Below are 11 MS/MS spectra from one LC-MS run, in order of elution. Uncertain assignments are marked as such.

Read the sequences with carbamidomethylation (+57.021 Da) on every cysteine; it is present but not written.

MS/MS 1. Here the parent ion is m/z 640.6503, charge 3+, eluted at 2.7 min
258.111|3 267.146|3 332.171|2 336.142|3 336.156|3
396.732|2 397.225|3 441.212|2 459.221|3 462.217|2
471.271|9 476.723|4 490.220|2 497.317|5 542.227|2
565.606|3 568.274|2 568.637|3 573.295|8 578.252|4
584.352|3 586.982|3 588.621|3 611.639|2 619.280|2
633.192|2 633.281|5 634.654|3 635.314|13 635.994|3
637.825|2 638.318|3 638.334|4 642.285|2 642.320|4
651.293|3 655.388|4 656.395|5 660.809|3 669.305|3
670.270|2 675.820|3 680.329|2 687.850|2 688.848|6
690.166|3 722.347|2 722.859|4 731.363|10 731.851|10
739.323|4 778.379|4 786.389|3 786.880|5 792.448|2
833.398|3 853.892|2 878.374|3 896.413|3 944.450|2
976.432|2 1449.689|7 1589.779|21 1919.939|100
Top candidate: SDKQSTEQSHHAIGPAAR
Match confidence: 90%
Not ruled out: none
PTMs: none | Chemical formula: C78H126N28O29 | Matched intensity: 58% | Cleavages seen: 9 of 17
Labelled peaks: prec = 1919.939; y15 = 1589.779; y14++ = 731.363; y5 = 471.271; y16+++ = 573.295; b13 = 1449.689; y15-NH3++ = 786.880; b11++ = 633.281; y14-NH3++ = 722.859; y7 = 655.388; y15-H2O++ = 786.389; y4-NH3 = 397.225; y6 = 584.352; b4 = 459.221; prec-H2O+++ = 634.654; y8++ = 396.732; y17+++ = 611.639; y13++ = 687.850; b4-H2O = 441.212; y8 = 792.448; int QSHH = 490.220

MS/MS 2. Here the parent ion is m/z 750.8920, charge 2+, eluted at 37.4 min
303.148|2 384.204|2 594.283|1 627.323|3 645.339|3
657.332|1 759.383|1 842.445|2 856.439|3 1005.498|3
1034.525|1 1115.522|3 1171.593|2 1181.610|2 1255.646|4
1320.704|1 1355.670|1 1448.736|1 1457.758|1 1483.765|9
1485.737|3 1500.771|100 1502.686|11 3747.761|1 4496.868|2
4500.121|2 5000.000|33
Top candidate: YRPLDNPFSHVR
Match confidence: 90%
Not ruled out: none
PTMs: none | Chemical formula: C68H101N21O18 | Matched intensity: 58% | Cleavages seen: 4 of 11
Labelled peaks: prec = 1500.771; b7 = 856.439; b5 = 645.339; b5-H2O = 627.323; y10 = 1181.610; b2-NH3 = 303.148; y11-NH3 = 1320.704; b6 = 759.383

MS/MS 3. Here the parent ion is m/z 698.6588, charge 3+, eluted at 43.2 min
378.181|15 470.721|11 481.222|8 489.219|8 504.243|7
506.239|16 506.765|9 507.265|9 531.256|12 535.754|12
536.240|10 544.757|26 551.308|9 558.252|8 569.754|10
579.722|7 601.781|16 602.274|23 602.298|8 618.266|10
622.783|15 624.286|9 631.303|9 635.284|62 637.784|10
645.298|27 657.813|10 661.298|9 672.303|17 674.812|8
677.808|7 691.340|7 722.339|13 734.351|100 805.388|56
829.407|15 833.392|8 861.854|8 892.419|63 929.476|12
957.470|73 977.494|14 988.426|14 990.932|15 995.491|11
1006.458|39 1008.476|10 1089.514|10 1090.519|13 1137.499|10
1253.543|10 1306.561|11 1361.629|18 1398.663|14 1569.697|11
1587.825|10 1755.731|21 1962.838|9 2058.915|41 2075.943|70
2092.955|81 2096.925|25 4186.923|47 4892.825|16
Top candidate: LPKPDYDQM[Oxidation]NAAVEQACK
Match confidence: 99%
Not ruled out: none
PTMs: oxidation on M9 | Chemical formula: C88H140N24O31S2 | Matched intensity: 37% | Cleavages seen: 9 of 17
Labelled peaks: y6 = 734.351; b8 = 957.470; y5 = 635.284; y7 = 805.388; b11++ = 645.298; y15 = 1755.731; b12-NH3++ = 672.303; y4 = 506.239; y3 = 378.181; y17++ = 990.932; b7 = 829.407; a8 = 929.476; b8-NH3++ = 470.721; y10 = 1137.499; y11-H2O++ = 624.286; y4-NH3 = 489.219; int KPDY = 504.243

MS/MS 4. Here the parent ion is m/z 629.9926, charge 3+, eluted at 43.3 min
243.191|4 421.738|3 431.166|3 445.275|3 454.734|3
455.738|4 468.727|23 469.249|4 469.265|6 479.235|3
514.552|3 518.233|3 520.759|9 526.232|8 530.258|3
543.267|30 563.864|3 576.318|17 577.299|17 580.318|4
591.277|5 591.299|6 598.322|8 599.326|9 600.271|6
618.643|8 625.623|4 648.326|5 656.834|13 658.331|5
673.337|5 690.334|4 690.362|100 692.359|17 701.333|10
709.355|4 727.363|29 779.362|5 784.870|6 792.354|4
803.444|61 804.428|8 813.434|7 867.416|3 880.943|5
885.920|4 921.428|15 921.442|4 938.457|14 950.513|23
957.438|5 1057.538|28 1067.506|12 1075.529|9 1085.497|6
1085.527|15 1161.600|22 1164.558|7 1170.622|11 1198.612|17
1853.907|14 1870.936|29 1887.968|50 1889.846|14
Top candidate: KPKEDEPNFINMANLK
Match confidence: 90%
Not ruled out: none
PTMs: none | Chemical formula: C83H134N22O26S | Matched intensity: 60% | Cleavages seen: 7 of 15
Labelled peaks: y6 = 690.362; y7 = 803.444; prec = 1887.968; b9++ = 543.267; b6 = 727.363; a9 = 1057.538; y8 = 950.513; y10 = 1161.600; b10 = 1198.612; y5 = 576.318; b8-NH3 = 921.428; b9 = 1085.527; b8 = 938.457; b11++ = 656.834; a10 = 1170.622; b5 = 598.322; b10-NH3++ = 591.299; y6-NH3 = 673.337; b6-H2O = 709.355; y4 = 445.275

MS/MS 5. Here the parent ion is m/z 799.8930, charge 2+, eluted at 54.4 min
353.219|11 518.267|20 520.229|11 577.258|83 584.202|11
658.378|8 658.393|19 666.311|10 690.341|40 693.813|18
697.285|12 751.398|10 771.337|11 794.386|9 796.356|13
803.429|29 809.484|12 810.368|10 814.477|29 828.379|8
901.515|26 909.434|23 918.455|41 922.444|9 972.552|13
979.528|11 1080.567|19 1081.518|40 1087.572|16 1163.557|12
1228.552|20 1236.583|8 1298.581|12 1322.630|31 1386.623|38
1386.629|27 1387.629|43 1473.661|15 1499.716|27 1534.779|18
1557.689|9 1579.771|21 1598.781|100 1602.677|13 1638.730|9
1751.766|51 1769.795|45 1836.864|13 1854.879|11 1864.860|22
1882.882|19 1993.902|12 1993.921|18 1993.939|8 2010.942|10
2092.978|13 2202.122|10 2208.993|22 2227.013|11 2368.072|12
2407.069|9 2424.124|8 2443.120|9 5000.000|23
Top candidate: VISAM[Oxidation]YDLIGETDR
Match confidence: 99%
Not ruled out: none
PTMs: oxidation on M5 | Chemical formula: C68H111N17O25S | Matched intensity: 44% | Cleavages seen: 8 of 13
Labelled peaks: prec = 1598.781; y5 = 577.258; y12 isotope = 1387.629; y8 = 918.455; y6 = 690.341; y9 = 1081.518; y12 = 1386.623; y12-CH4SO = 1322.630; y7 = 803.429; y13 = 1499.716; b8 = 909.434; b5 = 518.267; y10 = 1228.552; y12++ = 693.813; b7 = 796.356; b4-H2O = 353.219

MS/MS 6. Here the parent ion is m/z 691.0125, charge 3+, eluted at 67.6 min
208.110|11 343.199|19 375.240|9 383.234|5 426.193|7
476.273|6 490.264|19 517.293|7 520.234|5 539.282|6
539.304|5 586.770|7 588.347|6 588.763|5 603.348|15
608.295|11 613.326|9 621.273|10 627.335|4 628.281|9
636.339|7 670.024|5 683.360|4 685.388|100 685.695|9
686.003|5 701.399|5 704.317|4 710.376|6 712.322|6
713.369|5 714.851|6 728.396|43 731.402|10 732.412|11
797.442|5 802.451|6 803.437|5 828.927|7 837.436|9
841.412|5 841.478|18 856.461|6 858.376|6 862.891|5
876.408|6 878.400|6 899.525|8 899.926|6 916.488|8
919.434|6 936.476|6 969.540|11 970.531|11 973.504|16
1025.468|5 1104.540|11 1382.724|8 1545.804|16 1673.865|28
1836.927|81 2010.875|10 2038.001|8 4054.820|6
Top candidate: SFYQFQHFSTIPALQEK
Match confidence: 90%
Not ruled out: none
PTMs: none | Chemical formula: C98H139N23O27 | Matched intensity: 40% | Cleavages seen: 6 of 16
Labelled peaks: y6 = 685.388; y15 = 1836.927; y14 = 1673.865; y6++ = 343.199; y13 = 1545.804; b10-H2O++ = 628.281; y14++ = 837.436; y8 = 899.525; y14-NH3++ = 828.927; y4 = 517.293; int PALQE = 539.282; y11-NH3++ = 627.335

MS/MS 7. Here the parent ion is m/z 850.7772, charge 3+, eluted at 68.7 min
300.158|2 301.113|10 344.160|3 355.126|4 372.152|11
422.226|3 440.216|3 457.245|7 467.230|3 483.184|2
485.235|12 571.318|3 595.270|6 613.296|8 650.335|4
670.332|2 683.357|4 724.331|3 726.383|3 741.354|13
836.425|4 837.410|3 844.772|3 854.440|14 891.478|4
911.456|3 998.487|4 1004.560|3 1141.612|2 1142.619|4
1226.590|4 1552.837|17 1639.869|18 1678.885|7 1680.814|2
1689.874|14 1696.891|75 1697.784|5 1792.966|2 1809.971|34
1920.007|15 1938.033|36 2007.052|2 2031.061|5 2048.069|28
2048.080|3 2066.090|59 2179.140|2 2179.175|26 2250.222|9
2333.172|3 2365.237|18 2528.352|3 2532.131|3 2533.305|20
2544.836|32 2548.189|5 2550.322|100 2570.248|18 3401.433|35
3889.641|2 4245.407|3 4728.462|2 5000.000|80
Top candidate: GQDAIQQLGSPTNVHLLQLDTSSK
Match confidence: 99%
Not ruled out: none
PTMs: none | Chemical formula: C108H180N32O39 | Matched intensity: 64% | Cleavages seen: 14 of 23
Labelled peaks: prec = 2550.322; y16 = 1696.891; y19 = 2066.090; y18 = 1938.033; y17 = 1809.971; y20 = 2179.175; y15 = 1639.869; y22 = 2365.237; y14 = 1552.837; y18-H2O = 1920.007; b8 = 854.440; b7 = 741.354; b5 = 485.235; b4 = 372.152; b3 = 301.113; y21 = 2250.222; b6 = 613.296; y16-H2O = 1678.885; y6 = 650.335; y8 = 891.478; b4-NH3 = 355.126; b8-H2O = 836.425; b10 = 998.487; b7-NH3 = 724.331; y19-H2O = 2048.080; b8-NH3 = 837.410; b5-H2O = 467.230; a4 = 344.160; b9 = 911.456; y9 = 1004.560; prec-H2O+++ = 844.772; y10++ = 571.318; y4 = 422.226; y10 = 1141.612; int DAI = 300.158

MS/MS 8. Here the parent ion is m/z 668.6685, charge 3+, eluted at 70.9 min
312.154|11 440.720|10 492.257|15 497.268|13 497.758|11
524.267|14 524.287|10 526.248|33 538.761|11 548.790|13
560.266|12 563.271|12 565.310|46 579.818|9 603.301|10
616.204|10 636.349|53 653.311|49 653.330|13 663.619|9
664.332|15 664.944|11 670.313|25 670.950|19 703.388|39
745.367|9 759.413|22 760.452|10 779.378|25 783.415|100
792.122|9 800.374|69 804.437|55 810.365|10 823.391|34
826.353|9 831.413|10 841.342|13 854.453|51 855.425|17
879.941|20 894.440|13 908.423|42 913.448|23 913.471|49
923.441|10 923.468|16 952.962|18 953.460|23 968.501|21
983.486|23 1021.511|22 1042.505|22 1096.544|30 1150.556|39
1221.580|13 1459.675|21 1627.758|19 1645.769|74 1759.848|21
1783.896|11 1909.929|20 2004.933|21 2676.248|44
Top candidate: VPAGHPEGYIEAFANIYR
Match confidence: 90%
Not ruled out: none
PTMs: none | Chemical formula: C93H134N24O26 | Matched intensity: 32% | Cleavages seen: 9 of 17
Labelled peaks: y6 = 783.415; y5 = 636.349; y7 = 854.453; y4 = 565.310; b9 = 908.423; b11 = 1150.556; y8 = 983.486; y17++ isotope = 953.460; b10 = 1021.511; y17++ = 952.962; y8++ = 492.257; y9++ = 548.790; b12 = 1221.580; y14-H2O++ = 831.413; y16+++ = 603.301; b8 = 745.367

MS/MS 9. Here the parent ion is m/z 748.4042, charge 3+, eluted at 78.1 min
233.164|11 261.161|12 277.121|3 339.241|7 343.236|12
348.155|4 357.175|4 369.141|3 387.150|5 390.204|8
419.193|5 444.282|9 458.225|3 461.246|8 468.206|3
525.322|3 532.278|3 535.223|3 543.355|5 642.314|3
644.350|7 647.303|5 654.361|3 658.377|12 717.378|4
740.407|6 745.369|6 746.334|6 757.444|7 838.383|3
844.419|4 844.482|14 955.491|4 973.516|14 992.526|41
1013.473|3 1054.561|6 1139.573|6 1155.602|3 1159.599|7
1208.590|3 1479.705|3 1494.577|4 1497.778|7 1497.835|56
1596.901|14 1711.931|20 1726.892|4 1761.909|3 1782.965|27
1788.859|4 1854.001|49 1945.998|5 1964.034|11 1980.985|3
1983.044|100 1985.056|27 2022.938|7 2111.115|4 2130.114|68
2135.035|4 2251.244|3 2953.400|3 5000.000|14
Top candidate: IFEAADVPLKWESVDVTPVK
Match confidence: 99%
Not ruled out: none
PTMs: none | Chemical formula: C105H163N23O31 | Matched intensity: 70% | Cleavages seen: 16 of 19 | Source protein: Isocitrate dehydrogenase [NAD] subunit, mitochondrial (XAT740_LOCUS735, A0A813PPH8)
Labelled peaks: y18 = 1983.044; y19 = 2130.114; y13 = 1497.835; y17 = 1854.001; y16 = 1782.965; y15 = 1711.931; y8 = 844.482; y14 = 1596.901; y9 = 973.516; y3 = 343.236; y6 = 658.377; b2 = 261.161; a2 = 233.164; y4 = 444.282; b3 = 390.204; b4 = 461.246; int PLK = 339.241; y11++ = 644.350; y7 = 757.444; y10 = 1159.599; b6 = 647.303; y5 = 543.355; int EAAD = 387.150; int FEAA = 419.193; int FEA = 348.155; int AADV = 357.175; int PLKW = 525.322; b5 = 532.278; b18-NH3 = 1980.985; int FE = 277.121; int PLKWE = 654.361

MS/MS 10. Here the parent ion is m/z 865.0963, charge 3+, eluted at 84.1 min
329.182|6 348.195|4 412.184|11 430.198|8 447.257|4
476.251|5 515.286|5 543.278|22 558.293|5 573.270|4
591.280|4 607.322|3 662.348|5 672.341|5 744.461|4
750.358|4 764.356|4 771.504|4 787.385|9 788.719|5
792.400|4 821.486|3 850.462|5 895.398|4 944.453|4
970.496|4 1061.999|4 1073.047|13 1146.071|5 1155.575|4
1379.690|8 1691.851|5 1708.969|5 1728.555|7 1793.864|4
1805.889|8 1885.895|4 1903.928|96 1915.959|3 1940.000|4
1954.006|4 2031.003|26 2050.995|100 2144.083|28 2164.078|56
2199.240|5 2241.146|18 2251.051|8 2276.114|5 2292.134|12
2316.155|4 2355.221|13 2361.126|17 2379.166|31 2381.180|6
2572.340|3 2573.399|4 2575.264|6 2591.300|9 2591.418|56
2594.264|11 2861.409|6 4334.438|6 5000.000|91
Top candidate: DVSQLFPDVVNCMQTDNLELKK
Match confidence: 90%
Not ruled out: none
PTMs: only the fixed ones | Chemical formula: C111H181N29O38S2 | Matched intensity: 44% | Cleavages seen: 7 of 21
Labelled peaks: y17 = 2050.995; y16 = 1903.928; y18 = 2164.078; y20 = 2379.166; b5 = 543.278; y19 = 2292.134; b4-H2O = 412.184; b4 = 430.198; int SQL = 329.182; int SQLF = 476.251; y14 = 1691.851; b6-H2O = 672.341; a5 = 515.286; y6 = 744.461
Probably co-isolated: AYLVINQYESILDKFPYQQTR [z=3] - b4 = 447.257; y6 = 792.400; y15 = 1915.959; y19 = 2355.221

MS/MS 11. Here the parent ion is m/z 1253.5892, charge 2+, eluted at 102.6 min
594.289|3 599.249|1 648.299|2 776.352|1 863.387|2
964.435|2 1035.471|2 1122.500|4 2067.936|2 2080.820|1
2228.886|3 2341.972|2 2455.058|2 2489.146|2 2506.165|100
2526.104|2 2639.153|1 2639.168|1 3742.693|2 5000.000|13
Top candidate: [Gln->pyro-Glu]-QDIICMEDLVHEVFTVGENFK
Match confidence: 60%
Not ruled out: none
Labelled peaks: prec = 2506.165; y5 = 594.289

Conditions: The biological source of the sample is Adineta vaga. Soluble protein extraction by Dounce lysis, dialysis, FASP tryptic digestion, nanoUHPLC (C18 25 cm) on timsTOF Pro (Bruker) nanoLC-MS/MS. Sample conditions: material: whole animal soluble protein extract. Proteins were digested with trypsin. Spectra from timsTOF Pro.